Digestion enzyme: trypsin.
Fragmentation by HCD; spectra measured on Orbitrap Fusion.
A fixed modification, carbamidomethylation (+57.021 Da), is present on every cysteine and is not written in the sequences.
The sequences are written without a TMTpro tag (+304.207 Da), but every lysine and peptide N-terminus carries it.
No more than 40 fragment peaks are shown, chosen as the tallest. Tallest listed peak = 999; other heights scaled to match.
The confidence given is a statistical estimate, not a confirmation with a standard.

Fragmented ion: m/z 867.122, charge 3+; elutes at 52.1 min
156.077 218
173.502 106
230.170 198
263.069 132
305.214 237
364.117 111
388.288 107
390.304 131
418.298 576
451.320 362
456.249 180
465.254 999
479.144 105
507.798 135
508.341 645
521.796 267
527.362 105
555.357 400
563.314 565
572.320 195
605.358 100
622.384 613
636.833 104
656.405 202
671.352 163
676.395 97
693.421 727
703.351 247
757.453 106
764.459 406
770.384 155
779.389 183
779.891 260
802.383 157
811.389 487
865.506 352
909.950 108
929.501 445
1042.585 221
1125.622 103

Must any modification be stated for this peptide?
Affirmative: oxidation on M9.

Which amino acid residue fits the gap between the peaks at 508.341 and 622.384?
The spacing of 114.043 matches asparagine (N), whose residue mass is 114.043.

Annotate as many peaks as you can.
* 263.069 = internal M[Oxidation]D
* 305.214 = whole tag
* 364.117 = internal TM[Oxidation]D
* 390.304 = a1
* 418.298 = b1
* 451.320 = y1
* 456.249 = b6-H2O^2+
* 465.254 = b6^2+
* 479.144 = internal M[Oxidation]DTD
* 508.341 = y2
* 521.796 = b7^2+
* 527.362 = a2
* 555.357 = b2
* 563.314 = b8-H2O^2+
* 572.320 = b8^2+
* 605.358 = y3-NH3
* 622.384 = y3
* 636.833 = b9-H2O^2+
* 656.405 = b3
* 676.395 = y4-NH3
* 693.421 = y4
* 703.351 = b10^2+
* 757.453 = b4
* 764.459 = y5
* 770.384 = y12-H2O^2+
* 779.389 = y12^2+
* 779.891 = y12^2+ M+1
* 802.383 = b12-H2O^2+
* 811.389 = b12^2+
* 865.506 = y6
* 929.501 = b6
* 1042.585 = b7
* 1125.622 = b8-H2O

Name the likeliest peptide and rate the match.
1. LHTTGDLTM[Oxidation]DTDLTAANGK (confidence 99%)

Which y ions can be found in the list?
y1, y2, y3, y4, y5, y6 and y12.

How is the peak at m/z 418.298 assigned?
Ion: b1. m/z: 418.298. Corresponds to the first residue (L), charge 1+.

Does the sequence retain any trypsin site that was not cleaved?
No site was missed.